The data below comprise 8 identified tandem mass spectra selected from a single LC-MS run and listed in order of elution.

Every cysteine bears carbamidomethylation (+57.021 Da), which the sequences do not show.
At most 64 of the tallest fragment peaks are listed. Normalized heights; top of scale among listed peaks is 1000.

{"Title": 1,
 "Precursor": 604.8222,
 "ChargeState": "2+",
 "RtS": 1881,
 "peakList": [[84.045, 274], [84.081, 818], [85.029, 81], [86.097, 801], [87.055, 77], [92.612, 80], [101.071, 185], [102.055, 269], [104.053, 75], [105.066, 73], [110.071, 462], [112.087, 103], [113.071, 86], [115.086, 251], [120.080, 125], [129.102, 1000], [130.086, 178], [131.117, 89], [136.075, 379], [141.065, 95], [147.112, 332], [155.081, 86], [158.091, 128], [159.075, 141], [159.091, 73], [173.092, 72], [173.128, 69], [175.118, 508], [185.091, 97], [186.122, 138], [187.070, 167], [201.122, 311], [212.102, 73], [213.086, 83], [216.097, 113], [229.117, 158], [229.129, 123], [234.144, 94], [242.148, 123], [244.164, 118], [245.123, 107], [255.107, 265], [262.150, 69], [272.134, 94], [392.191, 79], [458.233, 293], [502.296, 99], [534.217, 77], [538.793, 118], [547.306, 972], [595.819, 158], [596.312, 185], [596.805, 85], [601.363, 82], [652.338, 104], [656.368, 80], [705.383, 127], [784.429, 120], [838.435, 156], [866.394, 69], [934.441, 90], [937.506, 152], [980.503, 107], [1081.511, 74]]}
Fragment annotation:
m/z 84.045: Imm-Q-NH3
m/z 101.071: Imm-Q
m/z 112.087: Imm-R-NH3
m/z 136.075: Imm-Y
m/z 158.091: y1-NH3
m/z 175.118: y1
m/z 245.123: y2-NH3
m/z 255.107: b2-NH3
m/z 262.150: y2
m/z 272.134: b2
m/z 458.233: b4
m/z 538.793: y9-NH3(2+)
m/z 547.306: y9(2+)
m/z 595.819: p-H2O(2+)
m/z 596.312: p-NH3(2+)
m/z 652.338: y5
m/z 656.368: b6
m/z 784.429: b7
m/z 838.435: y7
m/z 937.506: y8
Interpretation: DRVSVVQYSR
Probability correct: 0.99
Share of listed intensity explained: 36%
Bond coverage: 9 of 9

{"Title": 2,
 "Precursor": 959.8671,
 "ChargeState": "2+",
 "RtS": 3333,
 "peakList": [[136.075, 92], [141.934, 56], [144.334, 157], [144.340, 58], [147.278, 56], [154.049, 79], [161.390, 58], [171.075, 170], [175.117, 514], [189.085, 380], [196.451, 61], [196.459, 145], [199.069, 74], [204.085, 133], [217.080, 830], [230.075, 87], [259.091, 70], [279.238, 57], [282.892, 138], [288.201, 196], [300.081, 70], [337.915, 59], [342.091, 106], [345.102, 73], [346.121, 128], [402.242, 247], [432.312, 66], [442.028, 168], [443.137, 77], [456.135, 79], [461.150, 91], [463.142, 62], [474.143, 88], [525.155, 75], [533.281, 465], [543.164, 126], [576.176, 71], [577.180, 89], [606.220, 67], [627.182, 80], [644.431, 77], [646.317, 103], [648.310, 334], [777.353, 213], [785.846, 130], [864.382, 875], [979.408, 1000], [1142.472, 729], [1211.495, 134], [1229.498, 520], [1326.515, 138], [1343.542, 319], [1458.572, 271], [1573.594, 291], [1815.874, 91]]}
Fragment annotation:
m/z 136.075: Imm-Y
m/z 175.117: y1
m/z 189.085: a2
m/z 199.069: b2-H2O
m/z 217.080: b2
m/z 230.075: int. DN
m/z 259.091: int. EE
m/z 288.201: y2
m/z 345.102: int. DDN
m/z 346.121: b3
m/z 402.242: y3
m/z 443.137: b4-H2O
m/z 461.150: b4
m/z 474.143: int. EDDN
m/z 533.281: y4
m/z 576.176: b5
m/z 648.310: y5
m/z 777.353: y6
m/z 864.382: y7
m/z 979.408: y8
m/z 1142.472: y9
m/z 1211.495: y10-H2O
m/z 1229.498: y10
m/z 1326.515: y11-NH3
m/z 1343.542: y11
m/z 1458.572: y12
m/z 1573.594: y13
Interpretation: SEEDDNSYDSEDMNIR
Probability correct: 0.99
Share of listed intensity explained: 76%
Bond coverage: 14 of 15

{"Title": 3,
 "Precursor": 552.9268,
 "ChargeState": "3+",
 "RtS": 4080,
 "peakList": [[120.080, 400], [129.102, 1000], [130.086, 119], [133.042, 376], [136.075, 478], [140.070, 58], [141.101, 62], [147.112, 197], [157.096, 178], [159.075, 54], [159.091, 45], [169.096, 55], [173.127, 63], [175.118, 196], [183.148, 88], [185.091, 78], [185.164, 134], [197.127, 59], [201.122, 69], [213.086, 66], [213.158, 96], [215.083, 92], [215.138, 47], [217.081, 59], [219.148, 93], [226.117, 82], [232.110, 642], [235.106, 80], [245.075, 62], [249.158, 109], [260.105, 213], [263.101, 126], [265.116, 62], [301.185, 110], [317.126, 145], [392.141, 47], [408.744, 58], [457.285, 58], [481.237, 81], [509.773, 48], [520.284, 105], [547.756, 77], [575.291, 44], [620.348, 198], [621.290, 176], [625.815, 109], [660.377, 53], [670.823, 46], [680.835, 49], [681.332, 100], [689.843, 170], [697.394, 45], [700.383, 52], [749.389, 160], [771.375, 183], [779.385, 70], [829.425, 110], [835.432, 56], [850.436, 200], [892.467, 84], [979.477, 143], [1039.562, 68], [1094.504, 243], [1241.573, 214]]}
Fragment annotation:
m/z 120.080: Imm-F
m/z 129.102: a2
m/z 130.086: y1-NH3
m/z 133.042: Imm-C(cam)
m/z 136.075: Imm-Y
m/z 147.112: y1
m/z 157.096: b2
m/z 217.081: int. DE-CO
m/z 232.110: int. VC-CO
m/z 235.106: int. FD-CO
m/z 245.075: int. DE
m/z 260.105: int. VC
m/z 263.101: int. FD
m/z 301.185: y3
m/z 317.126: b3
m/z 392.141: int. FDE
m/z 457.285: y4
m/z 481.237: y8-H2O(2+)
m/z 547.756: y9(2+)
m/z 620.348: y5
m/z 621.290: y10(2+)
m/z 670.823: y11(2+)
m/z 749.389: y6
m/z 850.436: y7
m/z 979.477: y8
m/z 1094.504: y9
m/z 1241.573: y10
Interpretation: GVCVFDETEYRPGK
Probability correct: 0.99
Share of listed intensity explained: 66%
Bond coverage: 11 of 13

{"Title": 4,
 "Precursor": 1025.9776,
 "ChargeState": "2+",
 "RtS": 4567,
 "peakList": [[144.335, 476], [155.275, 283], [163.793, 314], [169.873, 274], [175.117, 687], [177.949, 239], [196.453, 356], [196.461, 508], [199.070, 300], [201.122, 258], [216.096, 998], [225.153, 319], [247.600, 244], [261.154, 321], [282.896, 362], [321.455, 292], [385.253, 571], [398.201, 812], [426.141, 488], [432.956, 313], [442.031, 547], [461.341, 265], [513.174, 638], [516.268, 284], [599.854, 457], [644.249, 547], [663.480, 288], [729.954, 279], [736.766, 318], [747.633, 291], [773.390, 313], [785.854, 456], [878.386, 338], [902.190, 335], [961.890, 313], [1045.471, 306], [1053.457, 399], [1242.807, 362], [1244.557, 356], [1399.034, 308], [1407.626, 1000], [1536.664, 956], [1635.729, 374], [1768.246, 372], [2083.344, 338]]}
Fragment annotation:
m/z 175.117: y1
m/z 199.070: b2-NH3
m/z 216.096: b2
m/z 385.253: y3
m/z 398.201: b4-H2O
m/z 773.390: y7
m/z 1244.557: y11
m/z 1407.626: y12
m/z 1536.664: y13
m/z 1635.729: y14
Interpretation: SQVTVEYQDNNGAMEPLR
Probability correct: 0.90
Share of listed intensity explained: 34%
Bond coverage: 8 of 17

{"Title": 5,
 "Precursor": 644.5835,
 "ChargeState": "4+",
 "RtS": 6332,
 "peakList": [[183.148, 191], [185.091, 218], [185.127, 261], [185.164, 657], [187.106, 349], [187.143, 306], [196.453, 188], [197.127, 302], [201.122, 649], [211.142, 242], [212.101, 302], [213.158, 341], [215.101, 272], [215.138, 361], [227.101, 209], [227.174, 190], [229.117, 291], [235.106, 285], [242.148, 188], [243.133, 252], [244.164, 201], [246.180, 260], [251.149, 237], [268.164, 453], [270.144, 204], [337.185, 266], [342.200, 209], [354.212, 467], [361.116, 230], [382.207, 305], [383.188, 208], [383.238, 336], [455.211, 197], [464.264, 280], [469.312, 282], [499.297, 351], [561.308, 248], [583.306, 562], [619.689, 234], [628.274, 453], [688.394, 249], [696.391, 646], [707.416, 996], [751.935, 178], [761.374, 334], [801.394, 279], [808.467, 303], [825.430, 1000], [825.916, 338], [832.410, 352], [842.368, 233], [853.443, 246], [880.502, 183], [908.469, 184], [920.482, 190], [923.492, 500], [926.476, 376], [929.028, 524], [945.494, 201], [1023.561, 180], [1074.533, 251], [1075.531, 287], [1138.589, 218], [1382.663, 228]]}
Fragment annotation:
m/z 246.180: y2
m/z 268.164: int. PAV
m/z 270.144: int. TPA
m/z 337.185: b3-H2O
m/z 342.200: int. IDI
m/z 354.212: y6(2+)
m/z 361.116: int. NMD
m/z 382.207: int. PAVN
m/z 383.238: y3
m/z 455.211: int. PEID
m/z 561.308: int. PNIHV
m/z 583.306: b5
m/z 628.274: int. PAVNMD
m/z 696.391: b6
m/z 707.416: y6
m/z 808.467: y7
m/z 825.430: b7
m/z 908.469: b8-H2O
m/z 923.492: y8
m/z 926.476: b8
m/z 1382.663: y12
Interpretation: KPEIDIETPAVNMDVDTPNIHVK
Probability correct: 0.90
Share of listed intensity explained: 41%
Bond coverage: 10 of 22

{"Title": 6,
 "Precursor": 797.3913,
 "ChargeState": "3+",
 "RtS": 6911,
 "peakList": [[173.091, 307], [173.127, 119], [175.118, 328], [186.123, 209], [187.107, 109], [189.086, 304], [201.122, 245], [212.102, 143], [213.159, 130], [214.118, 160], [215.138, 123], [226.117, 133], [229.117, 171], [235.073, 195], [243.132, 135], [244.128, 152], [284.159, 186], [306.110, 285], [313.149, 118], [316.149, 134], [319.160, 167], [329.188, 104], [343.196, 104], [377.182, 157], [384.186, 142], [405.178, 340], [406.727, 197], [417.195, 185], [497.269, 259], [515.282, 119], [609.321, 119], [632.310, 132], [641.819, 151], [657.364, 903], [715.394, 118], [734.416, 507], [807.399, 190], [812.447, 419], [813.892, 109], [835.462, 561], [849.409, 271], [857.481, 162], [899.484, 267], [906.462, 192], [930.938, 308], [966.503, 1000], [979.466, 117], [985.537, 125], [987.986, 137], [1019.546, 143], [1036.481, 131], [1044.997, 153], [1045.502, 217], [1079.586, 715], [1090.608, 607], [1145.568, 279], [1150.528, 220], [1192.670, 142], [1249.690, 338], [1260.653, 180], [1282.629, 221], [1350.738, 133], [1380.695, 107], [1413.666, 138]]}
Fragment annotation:
m/z 175.118: y1
m/z 189.086: b2
m/z 284.159: b3-H2O
m/z 316.149: int. SLD
m/z 329.188: y6(2+)
m/z 417.195: b4
m/z 641.819: y11(2+)
m/z 657.364: y6
m/z 813.892: y14(2+)
m/z 849.409: y15(2+)
m/z 857.481: y8
m/z 930.938: y16(2+)
m/z 985.537: y9
m/z 1036.481: y18-NH3(2+)
m/z 1044.997: y18(2+)
m/z 1045.502: y18(2+) 13C
m/z 1145.568: y10
m/z 1282.629: y11
m/z 1413.666: y12
Interpretation: TSLDLYANVMHCQSLPGVQTR
Probability correct: 0.99
Share of listed intensity explained: 29%
Bond coverage: 13 of 20
Likely co-fragmented peptide: TAATGLLMTPYVVTR (2+, m/z 797.44): b2 173.091, b3 244.128, b6 515.282, y6 734.416, y7 835.462, y8 966.503, y9 1079.586, y10 1192.670, y11 1249.690, y12 1350.738

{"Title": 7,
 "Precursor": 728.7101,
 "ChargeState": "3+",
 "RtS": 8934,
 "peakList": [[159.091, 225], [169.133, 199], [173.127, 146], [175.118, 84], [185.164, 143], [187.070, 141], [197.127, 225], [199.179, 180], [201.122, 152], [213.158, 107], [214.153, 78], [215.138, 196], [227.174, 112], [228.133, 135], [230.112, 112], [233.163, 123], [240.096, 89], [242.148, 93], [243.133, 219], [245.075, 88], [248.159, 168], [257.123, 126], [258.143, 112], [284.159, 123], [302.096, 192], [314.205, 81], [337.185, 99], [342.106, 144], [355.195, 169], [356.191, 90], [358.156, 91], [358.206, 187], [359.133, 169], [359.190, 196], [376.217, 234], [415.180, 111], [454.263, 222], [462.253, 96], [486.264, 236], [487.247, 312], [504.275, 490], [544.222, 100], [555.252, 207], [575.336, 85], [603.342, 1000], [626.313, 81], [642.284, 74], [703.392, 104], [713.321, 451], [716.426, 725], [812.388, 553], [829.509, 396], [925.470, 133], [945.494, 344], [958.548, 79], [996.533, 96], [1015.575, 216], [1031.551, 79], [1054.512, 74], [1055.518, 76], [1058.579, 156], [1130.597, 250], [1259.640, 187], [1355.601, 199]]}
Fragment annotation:
m/z 159.091: Imm-W
m/z 169.133: int. PV-CO
m/z 185.164: int. VL-CO
m/z 187.070: int. GE
m/z 197.127: int. PV
m/z 199.179: int. LL-CO
m/z 213.158: int. VL
m/z 215.138: int. LE-CO
m/z 227.174: int. LL
m/z 228.133: int. VQ
m/z 230.112: int. QT
m/z 243.133: int. LE
m/z 245.075: int. ED
m/z 248.159: y2
m/z 257.123: int. QQ
m/z 258.143: int. VSA
m/z 284.159: int. PVS
m/z 302.096: int. EDG
m/z 355.195: int. PVSA
m/z 356.191: int. VQQ
m/z 358.156: int. LED
m/z 358.206: y3-H2O
m/z 359.133: b3
m/z 359.190: y3-NH3
m/z 376.217: y3
m/z 415.180: int. LEDG
m/z 454.263: int. PVSAV
m/z 486.264: y4-H2O
m/z 487.247: y4-NH3
m/z 504.275: y4
m/z 555.252: b5
m/z 603.342: y5
m/z 642.284: b6
m/z 713.321: b7
m/z 716.426: y6
m/z 812.388: b8
m/z 829.509: y7
m/z 925.470: b9
m/z 958.548: y8
m/z 1015.575: y9
m/z 1054.512: b10
m/z 1055.518: b10 13C
m/z 1130.597: y10
m/z 1259.640: y11
m/z 1355.601: b13
Interpretation: WGDPVSAVLEDGELLVQQTK
Probability correct: 0.99
Share of listed intensity explained: 82%
Bond coverage: 15 of 19

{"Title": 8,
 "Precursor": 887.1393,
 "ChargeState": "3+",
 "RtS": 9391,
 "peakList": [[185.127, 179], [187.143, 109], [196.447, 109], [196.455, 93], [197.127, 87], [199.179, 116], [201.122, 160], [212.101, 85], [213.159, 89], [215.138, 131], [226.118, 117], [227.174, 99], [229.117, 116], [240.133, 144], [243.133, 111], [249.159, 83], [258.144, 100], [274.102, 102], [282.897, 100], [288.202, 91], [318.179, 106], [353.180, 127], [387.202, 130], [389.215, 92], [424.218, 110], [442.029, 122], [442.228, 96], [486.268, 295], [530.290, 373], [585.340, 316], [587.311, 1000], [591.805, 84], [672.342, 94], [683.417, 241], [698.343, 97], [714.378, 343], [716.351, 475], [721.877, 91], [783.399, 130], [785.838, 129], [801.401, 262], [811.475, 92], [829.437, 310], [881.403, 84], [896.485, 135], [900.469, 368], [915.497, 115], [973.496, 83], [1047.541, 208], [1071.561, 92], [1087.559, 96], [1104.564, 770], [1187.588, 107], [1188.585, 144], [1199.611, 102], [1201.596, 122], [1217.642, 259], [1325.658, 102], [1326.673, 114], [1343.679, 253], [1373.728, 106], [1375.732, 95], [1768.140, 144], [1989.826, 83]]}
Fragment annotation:
m/z 185.127: int. AI
m/z 201.122: y2-NH3
m/z 213.159: int. VL
m/z 215.138: int. IE-CO
m/z 229.117: int. VE
m/z 240.133: b3
m/z 243.133: int. IE
m/z 258.144: int. SIG
m/z 274.102: int. GTD
m/z 318.179: int. AFV
m/z 387.202: b4
m/z 389.215: int. AAFV
m/z 442.228: y9-NH3(2+)
m/z 486.268: b5
m/z 530.290: y5
m/z 585.340: b6
m/z 587.311: y6
m/z 698.343: y7-H2O
m/z 714.378: b7
m/z 716.351: y7
m/z 783.399: b8-H2O
m/z 801.401: b8
m/z 829.437: y8
m/z 896.485: b9-H2O
m/z 900.469: y9
m/z 973.496: y20(2+)
m/z 1047.541: y10
m/z 1087.559: y22(2+)
m/z 1104.564: y11
m/z 1187.588: b12
m/z 1188.585: b12 13C
m/z 1217.642: y12
m/z 1325.658: b14-H2O
m/z 1326.673: b14-H2O 13C
m/z 1343.679: b14
m/z 1373.728: y14
Interpretation: PAAFVVESIGTDVGVLGFAIEGPSQAK
Probability correct: 0.90
Share of listed intensity explained: 72%
Bond coverage: 17 of 26

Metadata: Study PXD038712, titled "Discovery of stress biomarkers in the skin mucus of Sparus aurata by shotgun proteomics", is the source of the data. Organism: Sparus aurata. Gilthead seabream were exposed to mild and more intense levels of different stressors (overcrowding, repeated net-handling, hypoxia) in triplicate tanks, with four fish per tank sampled. Skin mucus proteomes were profiled by shotgun proteomics to find minimally invasive stress biomarkers and stress-related pathway changes. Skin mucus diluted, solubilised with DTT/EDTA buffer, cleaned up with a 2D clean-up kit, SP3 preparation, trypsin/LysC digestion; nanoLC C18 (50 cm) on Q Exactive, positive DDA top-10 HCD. The sample was digested using trypsin. Acquired on Q Exactive.